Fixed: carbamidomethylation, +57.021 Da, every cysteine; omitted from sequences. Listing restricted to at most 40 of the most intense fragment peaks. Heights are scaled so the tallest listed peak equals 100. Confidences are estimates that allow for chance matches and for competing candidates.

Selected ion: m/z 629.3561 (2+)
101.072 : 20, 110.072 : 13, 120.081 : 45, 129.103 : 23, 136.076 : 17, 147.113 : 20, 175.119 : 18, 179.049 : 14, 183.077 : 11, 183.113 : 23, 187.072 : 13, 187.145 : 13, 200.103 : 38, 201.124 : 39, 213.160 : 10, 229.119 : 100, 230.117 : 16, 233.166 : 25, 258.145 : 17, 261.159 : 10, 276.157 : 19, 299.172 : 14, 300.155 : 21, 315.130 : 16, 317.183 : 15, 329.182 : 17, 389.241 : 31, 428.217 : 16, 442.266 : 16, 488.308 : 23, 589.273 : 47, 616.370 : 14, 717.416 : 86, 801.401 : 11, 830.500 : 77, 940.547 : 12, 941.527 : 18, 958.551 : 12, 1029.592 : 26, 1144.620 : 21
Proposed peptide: LDAQLTQVLEK
Assignment confidence: confident
PTMs: none | Calculated mass: 1256.6976 Da | Precursor mass error: +0.0 ppm | Intensity explained: 71% | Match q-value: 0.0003 | Species: Sordaria macrospora | Measured neutral mass: 1256.698 Da
Matched peaks:
- imm(Q), 101.072
- y1-H2O, 129.103
- y1, 147.113
- int(DA), 187.072
- int(AQ), 200.103
- a2, 201.124
- int(VL), 213.160
- b2, 229.119
- y2-H2O, 258.145
- y2, 276.157
- b3, 300.155
- int(DAQ), 315.130
- int(TQV), 329.182
- y3, 389.241
- b4, 428.217
- int(LTQV), 442.266
- y4, 488.308
- y5, 616.370
- y6, 717.416
- y7, 830.500
- y8-H2O, 940.547
- y8-NH3, 941.527
- y8, 958.551
- y9, 1029.592
- y10, 1144.620

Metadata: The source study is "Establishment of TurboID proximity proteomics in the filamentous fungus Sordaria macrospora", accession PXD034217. The sample was taken from Sordaria macrospora. Recorded for this sample: material: mycelium; medium: Sordaria Westergaard's medium with 50 nM biotin and 40 mg/L arginine; time: 4 days growth; treatment: biotin boost 10 µM, 30 min; extract: biotin affinity purification (Strep-Tactin). Protease for the digest: trypsin. These spectra were measured on Q Exactive HF. The software merged each recognised isotope cluster into one peak at charge 1.